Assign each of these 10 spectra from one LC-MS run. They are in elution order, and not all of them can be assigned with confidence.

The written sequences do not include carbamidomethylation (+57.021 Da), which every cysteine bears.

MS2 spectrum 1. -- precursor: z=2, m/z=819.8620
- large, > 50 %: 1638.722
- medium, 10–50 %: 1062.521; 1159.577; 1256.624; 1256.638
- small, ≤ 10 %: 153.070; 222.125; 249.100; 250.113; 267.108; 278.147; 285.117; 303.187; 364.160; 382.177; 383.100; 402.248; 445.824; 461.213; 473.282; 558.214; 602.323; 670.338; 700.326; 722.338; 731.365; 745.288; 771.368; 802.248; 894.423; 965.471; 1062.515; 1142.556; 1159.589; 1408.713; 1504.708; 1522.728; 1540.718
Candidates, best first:
  GGST(ph)PPPAYEEAVQR (highly likely)
  GGS(ph)TPPPAYEEAVQR (less likely)
Positional isomers that this scan does not fully resolve.
Identified fragments for the leading candidate: 285.117: b4-H3PO4; 382.177: b5-H3PO4; 383.100: b4; 402.248: y3; 473.282: y4; 602.323: y5; 670.338: y12-H3PO4^2; 731.365: y6; 745.288: b8; 894.423: y7; 965.471: y8; 1062.521: y9; 1142.556: y10-NH3; 1159.577: y10; 1256.624: y11; 1638.722: parent

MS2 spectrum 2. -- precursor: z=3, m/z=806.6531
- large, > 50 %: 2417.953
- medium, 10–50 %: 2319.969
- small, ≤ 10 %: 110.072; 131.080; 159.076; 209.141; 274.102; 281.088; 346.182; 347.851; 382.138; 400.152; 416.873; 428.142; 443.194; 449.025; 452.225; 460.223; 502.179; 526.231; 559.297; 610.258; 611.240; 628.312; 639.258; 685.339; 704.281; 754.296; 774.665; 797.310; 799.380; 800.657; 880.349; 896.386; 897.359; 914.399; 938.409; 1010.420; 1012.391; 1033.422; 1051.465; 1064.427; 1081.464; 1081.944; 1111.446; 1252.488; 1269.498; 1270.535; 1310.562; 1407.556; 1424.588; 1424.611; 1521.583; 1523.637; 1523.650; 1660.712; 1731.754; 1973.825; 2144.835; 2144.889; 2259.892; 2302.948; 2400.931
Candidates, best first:
  SADGNGSAHVNGSDHDNGS(ph)VNGNR (almost certain)
Identified fragments: 110.072: immonium H; 131.080: a2; 159.076: b2; 274.102: b3; 346.182: y3; 428.142: b5-NH3; 443.194: y4-NH3; 460.223: y4; 526.231: y10-H3PO4^2; 559.297: y5; 628.312: y6-H3PO4; 685.339: y7-H3PO4; 797.310: b9; 799.380: y8-H3PO4; 800.657: parent-H2O^3; 896.386: b10; 897.359: y8; 914.399: y9-H3PO4; 938.409: y19-H3PO4^2; 1010.420: b11; 1012.391: y9; 1051.465: y10-H3PO4; 1064.427: y21-NH3^2; 1081.464: y22-H3PO4^2; 1252.488: b14-NH3; 1269.498: b14; 1310.562: y13-H3PO4; 1424.588: y14-H3PO4; 1521.583: b16; 1523.650: y15-H3PO4; 1660.712: y16-H3PO4; 1731.754: y17-H3PO4; 2144.835: y21; 2259.892: y22

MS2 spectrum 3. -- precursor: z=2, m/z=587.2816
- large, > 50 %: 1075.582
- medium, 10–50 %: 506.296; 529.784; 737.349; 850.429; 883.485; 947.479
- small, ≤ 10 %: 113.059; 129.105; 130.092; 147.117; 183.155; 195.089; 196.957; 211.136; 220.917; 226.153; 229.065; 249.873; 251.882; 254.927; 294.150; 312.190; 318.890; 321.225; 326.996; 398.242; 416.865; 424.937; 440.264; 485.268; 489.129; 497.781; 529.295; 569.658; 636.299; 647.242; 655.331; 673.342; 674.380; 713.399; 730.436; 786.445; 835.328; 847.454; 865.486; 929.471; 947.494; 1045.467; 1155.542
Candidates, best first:
  KPLTSSVS(ph)M(ox)K (about even)
  KPLTSS(ph)VSM(ox)K (less likely)
  KPLTS(ph)SVSM(ox)K (less likely)
Positional isomers that this scan does not fully resolve.
Identified fragments for the leading candidate: 226.153: b2; 294.150: y2; 321.225: b3-H2O; 636.299: y6-H3PO4; 647.242: y5; 737.349: y7-H3PO4; 835.328: y7; 850.429: y8-H3PO4; 929.471: b9-H3PO4; 947.494: y9-H3PO4; 1045.467: y9

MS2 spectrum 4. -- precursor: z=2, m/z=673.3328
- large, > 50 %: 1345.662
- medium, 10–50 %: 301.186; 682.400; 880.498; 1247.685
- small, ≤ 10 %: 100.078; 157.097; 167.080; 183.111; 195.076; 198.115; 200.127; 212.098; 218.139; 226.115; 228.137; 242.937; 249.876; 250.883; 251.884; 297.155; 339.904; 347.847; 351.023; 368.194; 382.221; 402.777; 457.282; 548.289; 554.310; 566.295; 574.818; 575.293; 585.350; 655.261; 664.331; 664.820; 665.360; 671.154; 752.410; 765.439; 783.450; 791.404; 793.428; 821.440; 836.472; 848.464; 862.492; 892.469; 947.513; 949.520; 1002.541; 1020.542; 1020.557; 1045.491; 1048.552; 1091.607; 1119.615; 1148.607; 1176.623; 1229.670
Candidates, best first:
  VGAAS(ph)PTPQRPGK (almost certain)
Identified fragments: 157.097: b2; 228.137: b3; 301.186: y3; 368.194: b5-H3PO4; 382.221: int. PQR; 457.282: y4; 566.295: b7-H3PO4; 574.818: y12-H3PO4^2; 585.350: y5; 664.331: parent-H2O^2; 664.820: parent-NH3^2; 665.360: y6-NH3; 682.400: y6; 765.439: y7-H2O; 783.450: y7; 791.404: b9-H3PO4; 862.492: y8-H2O; 880.498: y8; 947.513: b10-H3PO4; 949.520: y9-H3PO4; 1020.557: y10-H3PO4; 1045.491: b10; 1091.607: y11-H3PO4; 1148.607: y12-H3PO4; 1345.662: parent

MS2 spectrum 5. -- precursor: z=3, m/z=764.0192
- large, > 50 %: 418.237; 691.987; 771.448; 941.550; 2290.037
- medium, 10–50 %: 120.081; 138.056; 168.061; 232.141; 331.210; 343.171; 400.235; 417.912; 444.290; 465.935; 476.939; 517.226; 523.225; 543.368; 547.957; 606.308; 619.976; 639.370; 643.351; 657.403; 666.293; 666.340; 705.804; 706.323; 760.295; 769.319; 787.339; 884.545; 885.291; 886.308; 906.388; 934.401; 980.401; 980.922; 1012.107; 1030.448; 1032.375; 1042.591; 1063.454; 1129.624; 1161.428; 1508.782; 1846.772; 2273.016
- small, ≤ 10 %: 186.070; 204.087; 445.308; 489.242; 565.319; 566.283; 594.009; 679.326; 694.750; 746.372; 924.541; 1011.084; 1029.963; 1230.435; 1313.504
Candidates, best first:
  RGESSS(ph)SGGFESTGLNNVIVGR (about even)
  RGESSSS(ph)GGFESTGLNNVIVGR (less likely)
  RGES(ph)SSSGGFESTGLNNVIVGR (less likely)
  RGESS(ph)SSGGFESTGLNNVIVGR (less likely)
Positional isomers that this scan does not fully resolve.
Identified fragments for the leading candidate: 120.081: immonium F; 232.141: y2; 331.210: y3; 343.171: b3; 444.290: y4; 489.242: a5; 517.226: b5; 543.368: y5; 565.319: y11^2; 657.403: y6; 694.750: b14-H2O^2; 760.295: b15^2; 771.448: y7; 787.339: b9-H3PO4; 884.545: y8; 924.541: y9-NH3; 934.401: b10-H3PO4; 941.550: y9; 1029.963: b20^2; 1030.448: y20-NH3^2; 1032.375: b10; 1042.591: y10; 1063.454: b11-H3PO4; 1129.624: y11; 1161.428: b11; 1230.435: b12-H2O; 1846.772: b18; 2290.037: parent

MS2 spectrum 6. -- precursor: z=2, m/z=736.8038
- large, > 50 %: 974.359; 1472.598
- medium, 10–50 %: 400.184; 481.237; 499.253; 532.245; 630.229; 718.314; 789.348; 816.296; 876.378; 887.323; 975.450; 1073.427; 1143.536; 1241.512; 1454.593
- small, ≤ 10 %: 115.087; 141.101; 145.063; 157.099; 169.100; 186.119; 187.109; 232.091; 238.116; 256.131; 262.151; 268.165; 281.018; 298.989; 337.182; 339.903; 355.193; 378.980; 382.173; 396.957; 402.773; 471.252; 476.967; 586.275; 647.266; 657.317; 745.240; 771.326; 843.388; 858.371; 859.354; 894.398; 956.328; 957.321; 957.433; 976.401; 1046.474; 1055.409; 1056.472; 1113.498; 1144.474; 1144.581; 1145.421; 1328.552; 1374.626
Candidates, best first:
  SGSPAVSAADSNS(ph)SR (more likely than not)
  SGSPAVSAADS(ph)NSSR (less likely)
Positional isomers that this scan does not fully resolve.
Identified fragments for the leading candidate: 145.063: b2; 187.109: int. VS; 232.091: b3; 256.131: int. SPA; 262.151: y2; 268.165: int. PAV; 382.173: b5-H2O; 400.184: b5; 481.237: b6-H2O; 499.253: b6; 532.245: y5-H3PO4; 586.275: b7; 630.229: y5; 647.266: y6-H3PO4; 657.317: b8; 718.314: y7-H3PO4; 745.240: y6; 789.348: y8-H3PO4; 816.296: y7; 843.388: b10; 876.378: y9-H3PO4; 887.323: y8; 956.328: y9-H2O; 957.321: y9-NH3; 974.359: y9; 975.450: y10-H3PO4; 1046.474: y11-H3PO4; 1055.409: y10-H2O; 1073.427: y10; 1113.498: b13-H3PO4; 1143.536: y12-H3PO4; 1144.474: y11; 1241.512: y12; 1328.552: y13; 1472.598: parent

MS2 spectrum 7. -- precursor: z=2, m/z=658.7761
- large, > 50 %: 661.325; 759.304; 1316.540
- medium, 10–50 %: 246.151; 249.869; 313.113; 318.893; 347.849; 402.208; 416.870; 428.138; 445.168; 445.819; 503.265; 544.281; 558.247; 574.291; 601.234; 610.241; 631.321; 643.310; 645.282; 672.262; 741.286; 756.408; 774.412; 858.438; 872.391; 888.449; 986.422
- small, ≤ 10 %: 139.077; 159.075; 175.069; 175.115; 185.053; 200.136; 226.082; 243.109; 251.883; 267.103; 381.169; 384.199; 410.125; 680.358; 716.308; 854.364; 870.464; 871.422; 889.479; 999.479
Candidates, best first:
  DSQNLSATSS(ph)AR (about even)
  DSQNLSATS(ph)SAR (less likely)
Positional isomers that this scan does not fully resolve.
Identified fragments for the leading candidate: 159.075: int. SA; 175.069: a2; 175.115: y1; 185.053: b2-H2O; 243.109: int. QN; 246.151: y2; 313.113: b3-H2O; 402.208: y4-H3PO4; 428.138: b4-NH3; 445.168: b4; 503.265: y5-H3PO4; 558.247: b5; 574.291: y6-H3PO4; 601.234: y5; 645.282: b6; 661.325: y7-H3PO4; 672.262: y6; 716.308: b7; 741.286: y7-H2O; 759.304: y7; 774.412: y8-H3PO4; 854.364: y8-H2O; 872.391: y8; 888.449: y9-H3PO4; 986.422: y9; 1316.540: parent

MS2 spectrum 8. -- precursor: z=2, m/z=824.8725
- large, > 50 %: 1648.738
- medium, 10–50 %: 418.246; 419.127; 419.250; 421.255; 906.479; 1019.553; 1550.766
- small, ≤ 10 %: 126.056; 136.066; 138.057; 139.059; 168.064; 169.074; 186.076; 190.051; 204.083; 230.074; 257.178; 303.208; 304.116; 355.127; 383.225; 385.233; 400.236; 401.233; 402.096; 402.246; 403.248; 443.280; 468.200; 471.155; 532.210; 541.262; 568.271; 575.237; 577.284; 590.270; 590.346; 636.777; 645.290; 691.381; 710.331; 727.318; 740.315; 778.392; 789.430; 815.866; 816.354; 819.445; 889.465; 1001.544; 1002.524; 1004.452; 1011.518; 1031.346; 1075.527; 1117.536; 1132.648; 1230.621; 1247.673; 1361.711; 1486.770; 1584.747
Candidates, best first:
  (ac)-M(ox)NDLLSQTFS(ph)ARK (highly likely)
  (ac)-M(ox)NDLLSQT(ph)FSARK (less likely)
Positional isomers that this scan does not fully resolve.
Identified fragments for the leading candidate: 190.051: b1; 303.208: y2; 355.127: b3-CH4SO; 402.096: b3-NH3; 419.127: b3; 443.280: y4-H3PO4; 532.210: b4; 590.346: y5-H3PO4; 645.290: b5; 691.381: y6-H3PO4; 815.866: parent-H2O^2; 816.354: parent-NH3^2; 819.445: y7-H3PO4; 906.479: y8-H3PO4; 1004.452: y8; 1019.553: y9-H3PO4; 1117.536: y9; 1132.648: y10-H3PO4; 1230.621: y10; 1247.673: y11-H3PO4; 1361.711: y12-H3PO4; 1648.738: parent

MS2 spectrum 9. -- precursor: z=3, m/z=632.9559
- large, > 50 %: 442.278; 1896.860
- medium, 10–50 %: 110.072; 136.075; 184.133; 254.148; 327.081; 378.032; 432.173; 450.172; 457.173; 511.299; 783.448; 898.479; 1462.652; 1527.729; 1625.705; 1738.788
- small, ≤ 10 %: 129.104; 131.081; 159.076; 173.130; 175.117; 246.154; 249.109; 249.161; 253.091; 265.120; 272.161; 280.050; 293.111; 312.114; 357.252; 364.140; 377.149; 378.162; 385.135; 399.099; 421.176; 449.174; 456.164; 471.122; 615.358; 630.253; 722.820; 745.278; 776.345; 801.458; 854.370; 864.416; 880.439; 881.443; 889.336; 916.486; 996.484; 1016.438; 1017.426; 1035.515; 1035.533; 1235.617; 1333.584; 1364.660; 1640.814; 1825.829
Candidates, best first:
  ASLYEAEHDGSKS(ph)PVAR (highly likely)
Identified fragments: 110.072: immonium H; 131.081: a2; 136.075: immonium Y; 159.076: b2; 175.117: y1; 246.154: y2; 254.148: b3-H2O; 272.161: b3; 442.278: y4; 511.299: y5-H3PO4; 722.820: y13-H2O^2; 783.448: y8-H3PO4; 864.416: y16-H3PO4^2; 898.479: y9-H3PO4; 1016.438: b9; 1035.533: y10-H3PO4; 1235.617: y12-H3PO4; 1333.584: y12; 1364.660: y13-H3PO4; 1462.652: y13; 1527.729: y14-H3PO4; 1625.705: y14; 1640.814: y15-H3PO4; 1738.788: y15; 1825.829: y16; 1896.860: parent

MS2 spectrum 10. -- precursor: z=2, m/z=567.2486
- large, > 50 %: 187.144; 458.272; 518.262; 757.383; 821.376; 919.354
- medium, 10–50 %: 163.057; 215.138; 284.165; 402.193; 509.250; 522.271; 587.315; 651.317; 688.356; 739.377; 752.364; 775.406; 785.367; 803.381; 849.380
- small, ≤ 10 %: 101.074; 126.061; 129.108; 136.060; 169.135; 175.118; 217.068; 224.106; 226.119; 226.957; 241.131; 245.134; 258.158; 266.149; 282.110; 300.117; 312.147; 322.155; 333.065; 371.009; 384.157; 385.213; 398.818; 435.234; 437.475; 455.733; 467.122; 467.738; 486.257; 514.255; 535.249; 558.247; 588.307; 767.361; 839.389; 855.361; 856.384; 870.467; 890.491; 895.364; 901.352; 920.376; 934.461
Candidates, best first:
  TLS(ph)TESLM(ox)R (almost certain)
Identified fragments: 175.118: y1; 187.144: a2; 215.138: b2; 258.158: y2-CH4SO; 284.165: b3-H3PO4; 322.155: y2; 385.213: b4-H3PO4; 435.234: y3; 458.272: y4-CH4SO; 467.738: y8-H3PO4^2; 514.255: b5-H3PO4; 518.262: parent-H3PO4^2; 522.271: y4; 535.249: parent-CH4SO^2; 558.247: parent-H2O^2; 587.315: y5-CH4SO; 651.317: y5; 752.364: y6; 821.376: y7-H3PO4; 855.361: y7-CH4SO; 901.352: y7-H2O; 919.354: y7; 934.461: y8-H3PO4

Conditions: The study looks for phosphoproteins that act downstream of SnRK2 protein kinases in abscisic acid (ABA) signalling in the moss Physcomitrella patens. Phosphoproteomes of a SnRK2 quadruple knockout mutant were measured by label-free LC-MS/MS, presumably alongside wild type. Sample conditions: organism: Physcomitrella patens. Protease used: trypsin. The data come from TripleTOF 5600.